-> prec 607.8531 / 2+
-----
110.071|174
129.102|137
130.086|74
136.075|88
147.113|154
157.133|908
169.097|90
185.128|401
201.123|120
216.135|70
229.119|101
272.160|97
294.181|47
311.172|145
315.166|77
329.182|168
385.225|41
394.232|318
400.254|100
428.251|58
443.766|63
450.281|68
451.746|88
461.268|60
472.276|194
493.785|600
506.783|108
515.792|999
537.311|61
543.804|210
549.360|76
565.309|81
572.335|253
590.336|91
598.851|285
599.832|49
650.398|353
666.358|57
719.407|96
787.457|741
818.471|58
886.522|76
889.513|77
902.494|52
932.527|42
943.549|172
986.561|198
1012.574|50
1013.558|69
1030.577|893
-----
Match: AISGVHTVRFK (99%)
Elemental formula: C55H91N17O14
Theoretical neutral mass: 1213.6931 Da
Intensity explained: 78%
Bonds covered: 10 of 10
Order not fixed by the main ion series: none
Marked peaks:
-----
110.071|174 (H immonium)
129.102|137 (y1-H2O)
130.086|74 (y1-NH3)
136.075|88 (unknown)
147.113|154 (y1)
157.133|908 (a2)
169.097|90 (unknown)
185.128|401 (b2)
201.123|120 (internal IS)
216.135|70 (unknown)
229.119|101 (unknown)
272.160|97 (b3)
294.181|47 (y2)
311.172|145 (b4-H2O)
315.166|77 (unknown)
329.182|168 (b4)
385.225|41 (y6-H2O^2+)
394.232|318 (y6^2+)
400.254|100 (a5)
428.251|58 (b5)
443.766|63 (y7^2+)
450.281|68 (y3)
451.746|88 (unknown)
461.268|60 (b9^2+)
472.276|194 (y8^2+)
493.785|600 (unknown)
506.783|108 (y9-H2O^2+)
515.792|999 (y9^2+)
537.311|61 (a6)
543.804|210 (unknown)
549.360|76 (unknown)
565.309|81 (b6)
572.335|253 (y10^2+)
590.336|91 (unknown)
598.851|285 (parent-H2O^2+)
599.832|49 (unknown)
650.398|353 (y5)
666.358|57 (b7)
719.407|96 (unknown)
787.457|741 (y6)
818.471|58 (unknown)
886.522|76 (y7)
889.513|77 (unknown)
902.494|52 (unknown)
932.527|42 (unknown)
943.549|172 (y8)
986.561|198 (unknown)
1012.574|50 (y9-H2O)
1013.558|69 (y9-NH3)
1030.577|893 (y9)
-----

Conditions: Biological source: Homo sapiens. Digest: trypsin. Spectra were acquired by HCD fragmentation.